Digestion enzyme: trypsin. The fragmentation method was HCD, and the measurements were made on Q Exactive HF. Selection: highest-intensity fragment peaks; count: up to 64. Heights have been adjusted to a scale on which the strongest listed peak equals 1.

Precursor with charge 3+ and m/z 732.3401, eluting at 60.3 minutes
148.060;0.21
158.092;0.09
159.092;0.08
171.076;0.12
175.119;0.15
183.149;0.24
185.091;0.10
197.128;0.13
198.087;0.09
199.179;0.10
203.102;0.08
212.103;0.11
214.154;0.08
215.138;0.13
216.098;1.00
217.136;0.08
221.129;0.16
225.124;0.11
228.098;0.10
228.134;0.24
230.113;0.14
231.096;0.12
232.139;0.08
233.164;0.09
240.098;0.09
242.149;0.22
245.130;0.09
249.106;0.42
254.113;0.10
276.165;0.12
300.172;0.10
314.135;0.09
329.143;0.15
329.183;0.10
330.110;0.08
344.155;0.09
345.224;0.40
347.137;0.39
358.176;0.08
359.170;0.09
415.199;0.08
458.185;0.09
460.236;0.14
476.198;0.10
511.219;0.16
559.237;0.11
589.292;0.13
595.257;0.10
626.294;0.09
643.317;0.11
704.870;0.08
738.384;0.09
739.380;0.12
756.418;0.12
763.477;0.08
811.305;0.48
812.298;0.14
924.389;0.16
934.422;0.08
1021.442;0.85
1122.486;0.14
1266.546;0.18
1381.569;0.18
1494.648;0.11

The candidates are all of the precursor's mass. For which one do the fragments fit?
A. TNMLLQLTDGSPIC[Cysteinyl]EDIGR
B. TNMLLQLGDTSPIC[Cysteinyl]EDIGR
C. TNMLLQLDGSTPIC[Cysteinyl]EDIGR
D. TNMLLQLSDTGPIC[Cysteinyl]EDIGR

C = TNMLLQLDGSTPIC[Cysteinyl]EDIGR. b and y ions with a match: 12 for A, 12 for B, 14 for C and 12 for D.

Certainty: 0.90
Peak annotations: y1-NH3 at 158.092, y1 at 175.119, b2-H2O at 198.087, int(LQ-CO) at 214.154, b2 at 216.098, int(ML-CO) at 217.136, y2 at 232.139, int(LQ) at 242.149, int(ML) at 245.130, b3-NH3 at 330.110, y3 at 345.224, b3 at 347.137, y8(2+) at 511.219, y5 at 589.292, y6 at 811.305, y7 at 924.389, y8 at 1021.442, y9 at 1122.486, y11 at 1266.546, y12 at 1381.569, y13 at 1494.648